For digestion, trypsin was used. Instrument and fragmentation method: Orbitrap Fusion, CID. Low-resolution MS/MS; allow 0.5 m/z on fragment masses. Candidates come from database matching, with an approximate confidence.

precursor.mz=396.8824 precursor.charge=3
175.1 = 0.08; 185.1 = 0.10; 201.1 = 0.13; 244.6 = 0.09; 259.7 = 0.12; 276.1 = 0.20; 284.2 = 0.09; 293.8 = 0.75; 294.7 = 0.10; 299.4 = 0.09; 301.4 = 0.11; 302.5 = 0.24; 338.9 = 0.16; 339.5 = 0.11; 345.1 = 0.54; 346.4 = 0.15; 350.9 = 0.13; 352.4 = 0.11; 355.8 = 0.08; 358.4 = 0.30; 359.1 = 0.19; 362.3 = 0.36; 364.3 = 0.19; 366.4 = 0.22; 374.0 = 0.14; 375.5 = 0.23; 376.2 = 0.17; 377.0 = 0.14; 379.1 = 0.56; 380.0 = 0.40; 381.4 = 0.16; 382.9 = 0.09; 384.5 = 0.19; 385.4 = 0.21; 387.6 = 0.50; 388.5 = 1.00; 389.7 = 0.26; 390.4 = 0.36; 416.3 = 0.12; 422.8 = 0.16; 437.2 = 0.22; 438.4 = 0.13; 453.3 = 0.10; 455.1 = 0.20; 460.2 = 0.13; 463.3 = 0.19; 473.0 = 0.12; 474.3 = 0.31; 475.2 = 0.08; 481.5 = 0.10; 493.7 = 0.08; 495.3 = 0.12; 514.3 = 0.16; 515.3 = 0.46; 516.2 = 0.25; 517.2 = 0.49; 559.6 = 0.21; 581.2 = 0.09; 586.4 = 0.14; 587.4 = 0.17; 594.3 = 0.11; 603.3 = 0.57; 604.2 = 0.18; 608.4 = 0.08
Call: RMQVAEEGIR
Assignment confidence: 99%
Molecular formula: C48H85N17O16S
Mass error: +14.5 ppm
Intensity explained: 35%
Bonds covered: 7 of 9
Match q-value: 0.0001
Neutral mass: 1187.625 Da
Assigned peaks:
* 175.1 = y1
* 345.1 = y3
* 474.3 = y4
* 603.3 = y5
* 302.5 = y5(2+)
* 387.6 = y7(2+)
* 517.2 = y9(2+)
* 416.3 = b3
* 515.3 = b4
* 586.4 = b5
* 293.8 = b5(2+)
* 358.4 = b6(2+)
* 422.8 = b7(2+)
* 475.2 = y4 M+1
* 604.2 = y5 M+1